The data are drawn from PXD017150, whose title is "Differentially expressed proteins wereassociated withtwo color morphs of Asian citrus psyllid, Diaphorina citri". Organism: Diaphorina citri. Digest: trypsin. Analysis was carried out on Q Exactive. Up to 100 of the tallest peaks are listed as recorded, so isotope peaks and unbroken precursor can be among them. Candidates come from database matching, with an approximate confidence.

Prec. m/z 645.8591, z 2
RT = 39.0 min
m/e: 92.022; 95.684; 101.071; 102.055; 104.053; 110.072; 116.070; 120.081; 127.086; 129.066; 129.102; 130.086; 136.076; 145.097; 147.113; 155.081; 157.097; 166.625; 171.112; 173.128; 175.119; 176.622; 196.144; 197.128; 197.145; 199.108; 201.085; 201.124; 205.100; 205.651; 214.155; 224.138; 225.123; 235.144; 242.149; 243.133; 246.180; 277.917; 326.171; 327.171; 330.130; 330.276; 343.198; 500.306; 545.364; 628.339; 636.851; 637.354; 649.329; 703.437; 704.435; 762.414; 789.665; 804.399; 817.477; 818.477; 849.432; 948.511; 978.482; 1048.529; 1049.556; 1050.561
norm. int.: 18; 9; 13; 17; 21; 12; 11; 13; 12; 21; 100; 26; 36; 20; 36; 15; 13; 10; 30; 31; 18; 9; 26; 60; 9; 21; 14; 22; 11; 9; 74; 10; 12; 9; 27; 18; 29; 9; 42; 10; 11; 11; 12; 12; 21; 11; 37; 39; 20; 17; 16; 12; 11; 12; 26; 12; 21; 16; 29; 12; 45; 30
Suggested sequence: QLTMNSASLVVK (secure, 99%)
Modified residues: none; Elemental formula: C55H99N15O18S; Calculated mass: 1289.7013 Da; Share of listed intensity explained: 48%; Bonds covered: 7 of 11; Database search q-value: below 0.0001; Residues the ladder does not order: Q1-L2, S6-A7, S8-V10
Peak annotations:
m/z 129.102: y1-H2O
m/z 214.155: a2
m/z 1049.556: y10
m/z 326.171: b3-NH3
m/z 637.354: p-NH3 2+
m/z 636.851: p-H2O 2+
m/z 147.113: y1
m/z 1050.561: y10 iso1
m/z 246.180: y2
m/z 242.149: b2
m/z 130.086: y1-NH3
m/z 817.477: y8
m/z 545.364: y5
m/z 104.053: immonium M
m/z 703.437: y7
m/z 948.511: y9
m/z 101.071: a1
m/z 818.477: y8 iso1
m/z 343.198: b3
m/z 225.123: b2-NH3
m/z 224.138: b2-H2O